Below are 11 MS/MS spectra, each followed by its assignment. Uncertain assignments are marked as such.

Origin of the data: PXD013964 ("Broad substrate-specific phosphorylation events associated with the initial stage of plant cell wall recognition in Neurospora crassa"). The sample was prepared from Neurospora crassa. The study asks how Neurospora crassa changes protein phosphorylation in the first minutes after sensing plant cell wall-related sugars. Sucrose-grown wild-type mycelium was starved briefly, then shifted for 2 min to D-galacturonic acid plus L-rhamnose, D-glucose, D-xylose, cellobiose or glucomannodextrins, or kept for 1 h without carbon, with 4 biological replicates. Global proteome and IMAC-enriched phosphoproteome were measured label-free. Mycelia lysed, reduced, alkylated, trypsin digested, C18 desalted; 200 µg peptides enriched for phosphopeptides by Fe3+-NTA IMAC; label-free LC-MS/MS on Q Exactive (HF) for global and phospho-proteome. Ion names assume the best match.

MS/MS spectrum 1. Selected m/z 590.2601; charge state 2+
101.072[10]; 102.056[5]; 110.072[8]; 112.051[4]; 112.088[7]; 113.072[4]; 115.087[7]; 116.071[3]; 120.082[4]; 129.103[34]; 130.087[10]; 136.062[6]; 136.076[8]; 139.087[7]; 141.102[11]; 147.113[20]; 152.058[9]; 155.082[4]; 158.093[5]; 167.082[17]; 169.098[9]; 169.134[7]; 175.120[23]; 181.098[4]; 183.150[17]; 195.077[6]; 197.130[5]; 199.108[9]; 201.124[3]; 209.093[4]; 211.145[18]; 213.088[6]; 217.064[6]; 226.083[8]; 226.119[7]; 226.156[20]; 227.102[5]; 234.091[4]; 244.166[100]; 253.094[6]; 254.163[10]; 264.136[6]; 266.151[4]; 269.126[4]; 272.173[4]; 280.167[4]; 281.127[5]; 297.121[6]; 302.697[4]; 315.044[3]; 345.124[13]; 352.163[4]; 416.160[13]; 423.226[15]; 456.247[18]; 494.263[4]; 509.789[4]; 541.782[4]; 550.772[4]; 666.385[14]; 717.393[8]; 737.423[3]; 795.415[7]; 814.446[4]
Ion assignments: 101.072 [Imm-Q] | 129.103 [y1-H2O] | 130.087 [y1-NH3] | 147.113 [y1] | 217.064 [b2-H3PO4] | 226.156 [y2-H2O] | 244.166 [y2] | 315.044 [b2] | 345.124 [b3-H3PO4] | 416.160 [b4-H3PO4] | 423.226 [int. PLPD] | 456.247 [y4] | 666.385 [y6] | 737.423 [y7]
Top hit: M[Oxidation]S[Phospho]QAPLPDPK
Est. probability: 0.99
Mods: oxidation on M1 and phosphorylation on S2; Monoisotopic mass: 1178.5043 Da; Matched intensity: 46%

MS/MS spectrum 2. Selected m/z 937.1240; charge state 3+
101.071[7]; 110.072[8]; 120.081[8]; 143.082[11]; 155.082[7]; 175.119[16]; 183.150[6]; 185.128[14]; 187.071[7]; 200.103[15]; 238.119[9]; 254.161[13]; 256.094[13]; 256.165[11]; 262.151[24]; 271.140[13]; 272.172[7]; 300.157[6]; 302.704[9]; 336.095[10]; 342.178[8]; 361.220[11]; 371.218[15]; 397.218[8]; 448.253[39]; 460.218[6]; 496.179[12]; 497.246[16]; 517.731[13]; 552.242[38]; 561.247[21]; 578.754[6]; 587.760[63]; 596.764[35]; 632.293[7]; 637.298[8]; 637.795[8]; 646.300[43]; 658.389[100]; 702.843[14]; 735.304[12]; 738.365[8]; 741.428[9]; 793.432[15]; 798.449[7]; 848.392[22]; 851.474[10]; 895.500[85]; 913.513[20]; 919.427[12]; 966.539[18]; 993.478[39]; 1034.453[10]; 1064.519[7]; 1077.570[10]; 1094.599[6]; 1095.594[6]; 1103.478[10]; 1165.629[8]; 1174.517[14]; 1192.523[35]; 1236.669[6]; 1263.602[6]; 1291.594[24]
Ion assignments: 101.071 [Imm-Q] | 110.072 [Imm-H] | 143.082 [int. AA] | 155.082 [int. PG] | 175.119 [y1] | 185.128 [int. AL] | 187.071 [b2] | 200.103 [int. AQ] | 256.165 [int. AAL] | 262.151 [y2] | 271.140 [int. AAQ] | 300.157 [int. LAD] | 336.095 [int. PGT[Phospho]] | 342.178 [int. AAAQ] | 361.220 [y3] | 371.218 [y7-H3PO4++] | 448.253 [y4] | 460.218 [b10++] | 496.179 [b5] | 497.246 [y9++] | 517.731 [b11++] | 552.242 [b12-H2O++] | 561.247 [b12++] | 587.760 [b13-H2O++] | 596.764 [b13++] | 637.298 [b14-H2O++] | 637.795 [b14-H2O++ M+1] | 646.300 [b14++] | 658.389 [y6] | 702.843 [b15++] | 735.304 [b8] | 738.365 [b16++] | 741.428 [y7-H3PO4] | 798.449 [y8-H3PO4] | 848.392 [b9] | 895.500 [y9-H3PO4] | 919.427 [b10] | 966.539 [y10-H3PO4] | 993.478 [y9] | 1034.453 [b11] | 1064.519 [y10] | 1094.599 [y11-H3PO4] | 1095.594 [y11-H3PO4 M+1] | 1103.478 [b12-H2O] | 1165.629 [y12-H3PO4] | 1174.517 [b13-H2O] | 1192.523 [b13] | 1236.669 [y13-H3PO4] | 1263.602 [y12] | 1291.594 [b14]
Top hit: DAGDHPAALADSAVLAAAQAPGT[Phospho]PISVSR
Est. probability: 0.99
Mods: phosphorylation on T23; Monoisotopic mass: 2808.3444 Da; Matched intensity: 87%

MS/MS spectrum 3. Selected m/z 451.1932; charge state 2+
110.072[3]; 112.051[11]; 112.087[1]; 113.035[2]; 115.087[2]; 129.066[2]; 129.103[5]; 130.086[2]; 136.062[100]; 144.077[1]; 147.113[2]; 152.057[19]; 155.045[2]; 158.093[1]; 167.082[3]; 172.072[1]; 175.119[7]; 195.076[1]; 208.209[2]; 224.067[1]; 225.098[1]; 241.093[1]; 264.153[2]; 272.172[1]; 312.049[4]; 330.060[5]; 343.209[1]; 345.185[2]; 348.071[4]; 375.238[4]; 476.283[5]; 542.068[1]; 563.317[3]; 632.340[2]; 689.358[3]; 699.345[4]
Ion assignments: -
Top hit: unassigned

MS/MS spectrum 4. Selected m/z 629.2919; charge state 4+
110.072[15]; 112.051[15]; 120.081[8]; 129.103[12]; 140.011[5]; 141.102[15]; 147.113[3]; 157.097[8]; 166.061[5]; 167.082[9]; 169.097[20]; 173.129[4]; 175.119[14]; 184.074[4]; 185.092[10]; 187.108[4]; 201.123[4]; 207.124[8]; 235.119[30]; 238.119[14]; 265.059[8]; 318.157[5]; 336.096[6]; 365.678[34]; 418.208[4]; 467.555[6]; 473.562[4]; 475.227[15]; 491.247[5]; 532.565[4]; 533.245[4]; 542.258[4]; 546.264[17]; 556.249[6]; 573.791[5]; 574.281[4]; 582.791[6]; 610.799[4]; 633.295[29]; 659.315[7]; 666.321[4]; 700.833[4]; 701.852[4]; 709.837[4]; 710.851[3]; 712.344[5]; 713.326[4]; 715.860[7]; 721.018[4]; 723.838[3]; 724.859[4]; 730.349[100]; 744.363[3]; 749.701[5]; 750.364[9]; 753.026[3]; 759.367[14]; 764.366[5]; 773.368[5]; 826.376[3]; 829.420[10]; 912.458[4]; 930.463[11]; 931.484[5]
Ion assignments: -
Top hit: no confident match

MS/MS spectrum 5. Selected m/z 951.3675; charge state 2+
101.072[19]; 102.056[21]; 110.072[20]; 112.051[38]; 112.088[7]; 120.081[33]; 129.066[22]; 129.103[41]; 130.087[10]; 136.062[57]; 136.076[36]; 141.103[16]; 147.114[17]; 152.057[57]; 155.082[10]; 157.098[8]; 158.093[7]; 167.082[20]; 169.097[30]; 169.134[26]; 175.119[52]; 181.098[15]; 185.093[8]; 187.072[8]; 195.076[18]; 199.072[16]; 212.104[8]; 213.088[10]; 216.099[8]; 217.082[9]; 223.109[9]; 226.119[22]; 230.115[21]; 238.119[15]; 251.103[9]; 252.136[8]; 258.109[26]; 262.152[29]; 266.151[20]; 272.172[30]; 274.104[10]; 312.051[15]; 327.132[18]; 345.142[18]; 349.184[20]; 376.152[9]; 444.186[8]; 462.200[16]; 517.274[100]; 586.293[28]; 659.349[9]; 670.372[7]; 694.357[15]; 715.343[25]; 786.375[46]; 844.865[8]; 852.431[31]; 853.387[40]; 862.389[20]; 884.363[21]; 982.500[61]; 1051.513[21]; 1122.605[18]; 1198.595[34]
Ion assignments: 101.072 [a2] | 102.056 [Imm-E] | 112.088 [Imm-R-NH3] | 120.081 [Imm-F] | 129.066 [b2] | 136.076 [Imm-Y] | 141.103 [int. PA-CO] | 158.093 [y1-NH3] | 169.097 [int. PA] | 175.119 [y1] | 187.072 [int. GE] | 199.072 [int. ES-H2O] | 217.082 [int. ES] | 223.109 [int. SY-CO] | 230.115 [a3] | 251.103 [int. SY] | 258.109 [b3] | 262.152 [y2] | 274.104 [int. GES] | 327.132 [b4-H2O] | 345.142 [b4] | 349.184 [y3] | 517.274 [y5] | 586.293 [y6-H3PO4] | 715.343 [y7-H3PO4] | 786.375 [y8-H3PO4] | 982.500 [y10-H3PO4]
Top hit: AGESYFS[Phospho]PVAES[Phospho]PASSR
Est. probability: 0.98
Mods: phosphorylation on S7 and phosphorylation on S12; Monoisotopic mass: 1900.7282 Da; Matched intensity: 48%

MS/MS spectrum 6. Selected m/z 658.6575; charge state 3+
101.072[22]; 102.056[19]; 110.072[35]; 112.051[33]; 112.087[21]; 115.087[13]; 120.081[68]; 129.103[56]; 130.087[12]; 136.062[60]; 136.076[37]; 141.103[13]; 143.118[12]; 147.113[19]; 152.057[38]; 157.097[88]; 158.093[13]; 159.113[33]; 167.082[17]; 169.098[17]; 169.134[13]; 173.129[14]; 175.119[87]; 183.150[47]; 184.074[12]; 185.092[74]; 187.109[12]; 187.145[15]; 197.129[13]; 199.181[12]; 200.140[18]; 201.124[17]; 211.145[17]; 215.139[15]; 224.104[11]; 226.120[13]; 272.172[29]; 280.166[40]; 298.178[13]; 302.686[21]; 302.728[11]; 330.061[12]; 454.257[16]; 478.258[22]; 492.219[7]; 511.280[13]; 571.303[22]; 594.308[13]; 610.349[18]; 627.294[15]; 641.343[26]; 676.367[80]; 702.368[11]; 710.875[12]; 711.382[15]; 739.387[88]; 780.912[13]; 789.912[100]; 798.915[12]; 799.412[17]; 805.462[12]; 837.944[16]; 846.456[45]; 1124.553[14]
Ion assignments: 112.087 [Imm-R-NH3] | 141.103 [int. PA-CO] | 157.097 [a2] | 158.093 [y1-NH3] | 167.082 [b2-H2O] | 169.098 [int. PA] | 175.119 [y1] | 183.150 [int. PL-CO] | 185.092 [b2] | 187.145 [int. LT-CO] | 197.129 [int. LT-H2O] | 211.145 [int. PL] | 215.139 [int. LT] | 280.166 [b3-H2O] | 298.178 [b3] | 478.258 [y9++] | 571.303 [y10++] | 641.343 [y6] | 676.367 [y12++] | 710.875 [y13-H3PO4++] | 711.382 [y13-H3PO4++ M+1] | 739.387 [y14-H3PO4++] | 789.912 [y15-H3PO4++] | 846.456 [y16-H3PO4++] | 1124.553 [y10-NH3]
Top hit: SPLTGS[Phospho]PLWASRPSPANR
Est. probability: 0.99
Mods: phosphorylation on S6; Monoisotopic mass: 1972.9520 Da; Matched intensity: 53%

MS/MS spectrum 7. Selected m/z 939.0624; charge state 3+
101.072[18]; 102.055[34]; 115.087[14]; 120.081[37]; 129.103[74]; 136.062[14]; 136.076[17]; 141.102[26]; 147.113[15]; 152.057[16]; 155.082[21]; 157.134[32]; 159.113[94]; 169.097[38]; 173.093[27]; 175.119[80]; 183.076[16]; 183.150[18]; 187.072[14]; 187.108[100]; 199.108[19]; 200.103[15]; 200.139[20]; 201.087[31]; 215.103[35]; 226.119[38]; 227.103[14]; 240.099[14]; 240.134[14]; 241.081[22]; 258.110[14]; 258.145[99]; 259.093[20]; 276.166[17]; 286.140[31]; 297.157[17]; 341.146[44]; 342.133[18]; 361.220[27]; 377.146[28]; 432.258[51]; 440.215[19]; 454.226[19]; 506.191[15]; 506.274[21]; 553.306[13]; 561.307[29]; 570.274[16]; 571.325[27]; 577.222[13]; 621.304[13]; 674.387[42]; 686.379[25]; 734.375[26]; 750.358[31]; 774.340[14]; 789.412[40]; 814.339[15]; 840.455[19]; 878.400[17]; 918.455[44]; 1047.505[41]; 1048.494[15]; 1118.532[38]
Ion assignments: -
Top hit: none found

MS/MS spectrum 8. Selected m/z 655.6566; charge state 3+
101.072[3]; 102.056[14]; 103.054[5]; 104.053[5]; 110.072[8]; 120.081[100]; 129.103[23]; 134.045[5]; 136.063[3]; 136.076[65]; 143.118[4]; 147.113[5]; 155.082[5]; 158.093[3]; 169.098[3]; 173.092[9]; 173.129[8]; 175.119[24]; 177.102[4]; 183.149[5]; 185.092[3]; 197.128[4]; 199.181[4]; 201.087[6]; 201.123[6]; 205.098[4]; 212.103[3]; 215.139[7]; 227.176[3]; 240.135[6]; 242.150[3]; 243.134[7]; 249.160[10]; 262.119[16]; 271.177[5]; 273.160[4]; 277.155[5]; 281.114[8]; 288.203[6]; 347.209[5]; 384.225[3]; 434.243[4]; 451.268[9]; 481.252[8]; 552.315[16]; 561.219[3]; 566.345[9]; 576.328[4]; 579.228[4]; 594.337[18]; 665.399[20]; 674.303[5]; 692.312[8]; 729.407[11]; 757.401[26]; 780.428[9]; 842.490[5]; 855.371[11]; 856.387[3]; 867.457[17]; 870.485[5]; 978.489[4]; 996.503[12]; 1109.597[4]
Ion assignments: -
Top hit: unknown

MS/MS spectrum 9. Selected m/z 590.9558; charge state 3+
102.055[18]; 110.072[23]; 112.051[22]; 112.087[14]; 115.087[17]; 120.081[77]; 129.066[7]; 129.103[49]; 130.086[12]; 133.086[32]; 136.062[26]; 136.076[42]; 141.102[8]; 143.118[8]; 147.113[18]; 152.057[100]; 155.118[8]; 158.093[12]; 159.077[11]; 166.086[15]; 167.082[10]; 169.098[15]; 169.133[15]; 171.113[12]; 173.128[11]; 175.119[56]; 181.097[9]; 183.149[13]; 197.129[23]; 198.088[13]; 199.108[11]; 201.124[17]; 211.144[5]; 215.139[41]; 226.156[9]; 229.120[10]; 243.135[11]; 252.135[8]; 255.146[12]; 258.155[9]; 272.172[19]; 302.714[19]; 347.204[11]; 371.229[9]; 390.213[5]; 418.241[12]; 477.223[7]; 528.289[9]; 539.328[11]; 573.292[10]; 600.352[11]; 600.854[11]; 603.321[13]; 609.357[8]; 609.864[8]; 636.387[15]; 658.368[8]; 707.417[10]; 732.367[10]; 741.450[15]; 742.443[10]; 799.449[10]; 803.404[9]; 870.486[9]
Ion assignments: 102.055 [Imm-E] | 112.087 [Imm-R-NH3] | 136.076 [Imm-Y] | 158.093 [y1-NH3] | 175.119 [y1] | 258.155 [b2] | 347.204 [y3] | 418.241 [y4] | 603.321 [y6] | 636.387 [b6-H3PO4] | 732.367 [y7] | 799.449 [b7-H3PO4] | 803.404 [y8] | 870.486 [b8-H3PO4]
Top hit: TRPLS[Phospho]VYAAENAAATR
Est. probability: 0.90
Other contenders: T[Phospho]RPLSVYAAENAAATR [0.10]
Mods: phosphorylation on S5; Monoisotopic mass: 1769.8462 Da; Matched intensity: 22%

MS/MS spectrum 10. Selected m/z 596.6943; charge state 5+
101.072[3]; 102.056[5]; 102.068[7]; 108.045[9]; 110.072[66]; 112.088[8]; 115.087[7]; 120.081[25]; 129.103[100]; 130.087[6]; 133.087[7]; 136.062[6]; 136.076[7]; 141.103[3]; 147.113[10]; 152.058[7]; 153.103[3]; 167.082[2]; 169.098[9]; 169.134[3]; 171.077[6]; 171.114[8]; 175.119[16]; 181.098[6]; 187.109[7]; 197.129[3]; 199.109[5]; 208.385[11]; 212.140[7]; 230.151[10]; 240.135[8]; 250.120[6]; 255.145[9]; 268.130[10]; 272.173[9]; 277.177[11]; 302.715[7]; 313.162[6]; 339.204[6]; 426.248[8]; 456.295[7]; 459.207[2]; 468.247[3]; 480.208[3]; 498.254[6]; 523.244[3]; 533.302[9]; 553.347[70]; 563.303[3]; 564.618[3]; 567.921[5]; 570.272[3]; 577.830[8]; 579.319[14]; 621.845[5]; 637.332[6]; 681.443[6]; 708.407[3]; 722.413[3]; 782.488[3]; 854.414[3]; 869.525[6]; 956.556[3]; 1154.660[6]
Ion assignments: -
Top hit: no confident match

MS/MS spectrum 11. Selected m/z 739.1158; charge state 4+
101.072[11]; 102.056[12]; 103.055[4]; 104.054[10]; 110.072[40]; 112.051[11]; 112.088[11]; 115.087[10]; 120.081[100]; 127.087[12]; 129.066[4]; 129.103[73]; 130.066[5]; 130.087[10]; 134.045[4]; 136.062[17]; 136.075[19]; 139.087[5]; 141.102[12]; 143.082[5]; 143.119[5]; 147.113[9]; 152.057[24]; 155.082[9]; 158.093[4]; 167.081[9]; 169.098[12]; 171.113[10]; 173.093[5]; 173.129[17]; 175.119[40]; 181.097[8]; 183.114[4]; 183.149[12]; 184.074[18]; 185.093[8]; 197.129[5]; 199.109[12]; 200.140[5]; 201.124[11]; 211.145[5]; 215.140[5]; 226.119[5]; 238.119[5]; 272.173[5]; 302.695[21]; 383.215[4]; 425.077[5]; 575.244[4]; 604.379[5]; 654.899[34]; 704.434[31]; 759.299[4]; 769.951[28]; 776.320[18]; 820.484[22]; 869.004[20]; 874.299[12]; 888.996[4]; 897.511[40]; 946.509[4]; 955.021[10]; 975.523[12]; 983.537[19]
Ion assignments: -
Top hit: unassigned